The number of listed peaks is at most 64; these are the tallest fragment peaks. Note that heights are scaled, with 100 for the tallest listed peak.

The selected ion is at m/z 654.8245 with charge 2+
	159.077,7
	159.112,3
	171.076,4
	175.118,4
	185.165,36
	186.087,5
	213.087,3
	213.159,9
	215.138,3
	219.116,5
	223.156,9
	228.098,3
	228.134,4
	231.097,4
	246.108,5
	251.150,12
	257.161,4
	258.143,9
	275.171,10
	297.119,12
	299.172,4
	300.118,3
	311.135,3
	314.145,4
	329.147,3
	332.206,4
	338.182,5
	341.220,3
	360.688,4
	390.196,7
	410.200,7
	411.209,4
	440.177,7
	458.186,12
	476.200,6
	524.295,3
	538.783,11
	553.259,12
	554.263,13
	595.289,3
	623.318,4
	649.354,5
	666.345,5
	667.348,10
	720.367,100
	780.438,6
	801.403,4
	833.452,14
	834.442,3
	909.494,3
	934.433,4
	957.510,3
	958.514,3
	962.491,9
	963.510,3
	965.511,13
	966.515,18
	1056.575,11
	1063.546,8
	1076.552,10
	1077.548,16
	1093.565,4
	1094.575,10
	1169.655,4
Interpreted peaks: 159.077: b2, 175.118: y1, 228.098: b3-18, 246.108: b3, 329.147: b4-18, 338.182: y2, 360.688: y6^2, 458.186: b5-18, 476.200: b5, 595.289: y11-18^2, 623.318: y5, 720.367: y6, 833.452: y7, 962.491: y8, 1063.546: y9
Possible identities:
* TGSTEIPGVEYR, probability 0.99
Mods: none
Elemental formula: C56H89N15O21
Precursor mass error: -1.0 ppm
Bonds covered: 8 of 11
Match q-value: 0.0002
Protein: Universal stress protein Aq_178 (aq_178, O66565)
Protein positions: 79-90
Taxon: Aquifex aeolicus
Cleavage: one end was not made by the enzyme

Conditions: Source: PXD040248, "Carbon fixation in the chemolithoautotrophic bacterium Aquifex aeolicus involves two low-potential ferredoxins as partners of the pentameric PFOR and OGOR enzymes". Taxonomy: Aquifex aeolicus. The sample: strain: VF5; material: cells; medium: SME mineral medium with thiosulfate under H2/CO2; time: late exponential phase; extract: total protein extract (5% SDS), S-Trap digestion. Digestion enzyme: trypsin. Fragmentation: HCD; instrument: Q Exactive.